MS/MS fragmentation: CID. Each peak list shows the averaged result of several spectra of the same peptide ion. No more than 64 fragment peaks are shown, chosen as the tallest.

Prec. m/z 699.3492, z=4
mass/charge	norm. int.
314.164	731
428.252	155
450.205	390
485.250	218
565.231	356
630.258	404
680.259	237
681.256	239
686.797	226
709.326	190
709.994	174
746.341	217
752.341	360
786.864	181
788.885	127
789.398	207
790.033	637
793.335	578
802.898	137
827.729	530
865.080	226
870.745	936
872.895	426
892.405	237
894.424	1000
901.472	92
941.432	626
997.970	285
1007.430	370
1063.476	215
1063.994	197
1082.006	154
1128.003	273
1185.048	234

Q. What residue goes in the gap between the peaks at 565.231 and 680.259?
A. Observed difference: 115.028. Matching residue: aspartate (D). Residue mass: 115.027.

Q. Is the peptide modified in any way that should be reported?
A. None.

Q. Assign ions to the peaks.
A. 314.16 (b(3)+) | 450.21 (y(4)+) | 485.25 (internal EIIE) | 565.23 (y(5)+) | 630.26 (y(11)++) | 680.26 (y(6)+) | 686.80 (y(12)++) | 709.33 (y(19)+++) | 752.34 (y(20)+++) | 786.86 (y(14)++) | 790.03 (y(21)+++) | 793.34 (y(7)+) | 827.73 (y(22)+++) | 870.75 (y(23)+++) | 872.90 (y(16)++) | 892.41 (y(8)+) | 894.42 (y(24)+++) | 941.43 (y(17)++) | 997.97 (y(18)++) | 1007.43 (y(9)+) | 1063.48 (y(19)++) | 1063.99 (y(19)++ iso1) | 1128.00 (y(20)++)

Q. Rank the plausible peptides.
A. LAEIIEMIHTASLIHDDVIDDSGMR (almost certain, 99%)

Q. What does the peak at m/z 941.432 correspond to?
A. You are looking at y(17)++ at m/z 941.432, which corresponds to the last 17 residues (HTASLIHDDVIDDSGMR), charge 2+.

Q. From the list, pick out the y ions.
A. y4, y5, y6, y7, y8, y9, y11, y12, y14, y16, y17, y18, y19, y20, y21, y22, y23 and y24.

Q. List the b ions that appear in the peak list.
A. b3.